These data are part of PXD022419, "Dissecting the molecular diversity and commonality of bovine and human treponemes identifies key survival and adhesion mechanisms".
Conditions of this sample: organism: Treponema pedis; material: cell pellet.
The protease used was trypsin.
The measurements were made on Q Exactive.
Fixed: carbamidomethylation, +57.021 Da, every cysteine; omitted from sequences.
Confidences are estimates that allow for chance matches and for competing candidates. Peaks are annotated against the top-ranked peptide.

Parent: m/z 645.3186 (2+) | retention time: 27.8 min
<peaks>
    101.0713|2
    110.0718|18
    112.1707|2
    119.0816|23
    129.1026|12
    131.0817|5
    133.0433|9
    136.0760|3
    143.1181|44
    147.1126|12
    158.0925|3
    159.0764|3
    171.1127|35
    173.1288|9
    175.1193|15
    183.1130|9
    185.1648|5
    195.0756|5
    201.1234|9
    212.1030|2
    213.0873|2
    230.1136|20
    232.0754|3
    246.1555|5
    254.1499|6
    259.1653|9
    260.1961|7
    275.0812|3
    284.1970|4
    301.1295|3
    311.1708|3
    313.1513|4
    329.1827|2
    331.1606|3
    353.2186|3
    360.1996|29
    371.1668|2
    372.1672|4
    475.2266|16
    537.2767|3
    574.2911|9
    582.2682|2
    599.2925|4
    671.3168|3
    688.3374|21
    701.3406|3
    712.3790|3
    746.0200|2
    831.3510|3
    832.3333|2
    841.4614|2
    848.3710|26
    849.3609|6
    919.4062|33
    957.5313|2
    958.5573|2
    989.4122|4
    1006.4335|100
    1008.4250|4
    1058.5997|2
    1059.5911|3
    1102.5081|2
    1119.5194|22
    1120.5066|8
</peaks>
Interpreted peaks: {"131.0817": "internal-SA-CO", "133.0433": "imm. C(cam)", "143.1181": "a2", "158.0925": "y1-NH3", "159.0764": "internal-SA", "171.1127": "b2", "173.1288": "internal-IS-CO", "175.1193": "y1", "183.1130": "internal-IS-H2O", "201.1234": "internal-IS", "232.0754": "internal-AC", "246.1555": "y2", "275.0812": "internal-CN", "284.1970": "b3", "353.2186": "b4-H2O", "360.1996": "y3", "475.2266": "y4", "574.2911": "y5", "671.3168": "y6-NH3", "688.3374": "y6", "831.3510": "y7-NH3", "848.3710": "y7", "919.4062": "y8", "989.4122": "y9-NH3", "1006.4335": "y9", "1119.5194": "y10"}
Shortlist:
- AVISACNVDNAR, high, 99%
Modifications: only the fixed ones | Molecular formula: C51H88N18O19S | Monoisotopic mass: 1288.6194 Da | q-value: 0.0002 | Protein: Thioredoxin, selenocysteine-containing (TPE_0582, S5ZYG1) | Location: 18-29 | Neutral mass: 1288.623 Da